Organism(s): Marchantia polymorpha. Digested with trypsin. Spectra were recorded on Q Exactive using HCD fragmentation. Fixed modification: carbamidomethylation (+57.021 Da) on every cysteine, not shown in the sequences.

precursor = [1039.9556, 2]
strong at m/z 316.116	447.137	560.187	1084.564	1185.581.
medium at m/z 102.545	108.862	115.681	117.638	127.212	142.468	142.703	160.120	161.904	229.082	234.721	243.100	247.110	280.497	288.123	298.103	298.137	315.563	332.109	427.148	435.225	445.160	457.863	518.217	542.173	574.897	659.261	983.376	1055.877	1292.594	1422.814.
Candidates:
  [+42.0106]-ADSEDVQPLVCDNGSGM[+15.9949]VK - high, 90%
Mods: acetylation on the N-terminus and oxidation on M17
Chemical formula: C83H135N23O35S2
Monoisotopic mass: 2077.8932 Da
Precursor error: +1.6 ppm
Bonds covered: 7 of 18
Protein: Actin (AXG93_763s1210, A0A176WPQ5)
Measured neutral mass: 2077.897 Da
Order taken from the database: A1-D2, P8-V10, C11-K19
Peak labels: y9 at 983.376, y12 at 1292.594, b2 at 229.082, b3 at 316.116, b4 at 445.160, b5 at 560.187, b6 at 659.261, b3-H2O at 298.103, b4-H2O at 427.148, b5-H2O at 542.173, a3 at 288.123, int DSE at 332.109, int DSED at 447.137